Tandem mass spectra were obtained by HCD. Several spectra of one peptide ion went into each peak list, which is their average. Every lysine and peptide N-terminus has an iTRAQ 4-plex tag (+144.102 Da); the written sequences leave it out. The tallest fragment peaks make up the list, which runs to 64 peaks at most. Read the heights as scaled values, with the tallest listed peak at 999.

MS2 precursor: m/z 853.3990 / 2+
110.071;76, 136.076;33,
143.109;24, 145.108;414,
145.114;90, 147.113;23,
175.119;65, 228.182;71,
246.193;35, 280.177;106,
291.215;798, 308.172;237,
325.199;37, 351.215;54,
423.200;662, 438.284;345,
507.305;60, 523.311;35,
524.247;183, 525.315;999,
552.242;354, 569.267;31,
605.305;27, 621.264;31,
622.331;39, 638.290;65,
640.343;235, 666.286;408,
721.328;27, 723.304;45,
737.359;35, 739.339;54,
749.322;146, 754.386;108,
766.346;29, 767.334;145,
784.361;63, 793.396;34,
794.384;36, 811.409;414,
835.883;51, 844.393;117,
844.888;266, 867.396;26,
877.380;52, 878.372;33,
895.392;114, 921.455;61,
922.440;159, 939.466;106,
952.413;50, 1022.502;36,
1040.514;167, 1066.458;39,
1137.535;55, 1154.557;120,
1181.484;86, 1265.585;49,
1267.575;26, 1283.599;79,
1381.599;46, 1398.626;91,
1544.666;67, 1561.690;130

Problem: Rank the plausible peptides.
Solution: YDENTQGNDSFK, probability 99%

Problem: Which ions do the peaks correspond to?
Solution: 136.08 -> imm(Y); 145.11 -> cleaved tag; 280.18 -> a1; 291.22 -> y1; 308.17 -> b1; 423.20 -> b2; 438.28 -> y2; 507.31 -> y3-18; 524.25 -> a3; 525.32 -> y3; 552.24 -> b3; 569.27 -> y9-17^2+; 622.33 -> y4-18; 638.29 -> a4; 640.34 -> y4; 666.29 -> b4; 737.36 -> y5-17; 739.34 -> a5; 749.32 -> b5-18; 754.39 -> y5; 767.33 -> b5; 793.40 -> y6-18; 794.38 -> y6-17; 811.41 -> y6; 844.39 -> precursor-18^2+; 844.89 -> precursor-17^2+; 867.40 -> a6; 877.38 -> b6-18; 878.37 -> b6-17; 895.39 -> b6; 921.46 -> y7-18; 922.44 -> y7-17; 939.47 -> y7; 952.41 -> b7; 1022.50 -> y8-18; 1040.51 -> y8; 1066.46 -> b8; 1137.54 -> y9-17; 1154.56 -> y9; 1181.48 -> b9; 1265.59 -> y10-18; 1283.60 -> y10; 1381.60 -> y11-17; 1398.63 -> y11